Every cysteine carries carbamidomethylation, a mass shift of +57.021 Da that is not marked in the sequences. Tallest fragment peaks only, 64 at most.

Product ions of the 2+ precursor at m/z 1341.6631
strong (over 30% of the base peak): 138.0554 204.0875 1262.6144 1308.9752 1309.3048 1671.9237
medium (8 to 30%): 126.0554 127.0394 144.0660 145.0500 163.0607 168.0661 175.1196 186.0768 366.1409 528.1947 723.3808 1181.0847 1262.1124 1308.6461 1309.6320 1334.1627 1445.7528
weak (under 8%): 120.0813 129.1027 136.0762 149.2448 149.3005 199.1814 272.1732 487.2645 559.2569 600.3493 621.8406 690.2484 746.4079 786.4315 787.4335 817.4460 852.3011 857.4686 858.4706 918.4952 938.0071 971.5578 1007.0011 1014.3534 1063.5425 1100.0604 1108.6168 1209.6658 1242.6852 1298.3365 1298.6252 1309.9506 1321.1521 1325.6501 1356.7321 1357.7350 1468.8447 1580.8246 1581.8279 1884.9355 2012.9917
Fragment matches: y1 175.1196 | y2 272.1732 | y7 857.4686 | y5 600.3493 | y6 786.4315 | y4 487.2645 | imm. F 120.0813 | b5 559.2569
Possible identities:
* IGCEVLGASTDSHFTHLAWINTPR 90%
Calculated mass: 2681.3020 Da
Error: +3.6 ppm
Source protein: thioredoxin-dependent peroxiredoxin (692638, A0A8R2G729)
Location: 117-140
Neutral mass: 2681.312 Da
Stretches of unproven order: I1-V5, L6-L17, N21-T22

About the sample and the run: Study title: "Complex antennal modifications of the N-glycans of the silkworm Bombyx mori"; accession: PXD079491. Sample: Bombyx mori. Experimental condition: extract: HILIC glycopeptide enrichment, trypsin in-solution digest. Protease for the digest: trypsin. Peptides were fragmented with HCD and the spectra were recorded on Q Exactive HF.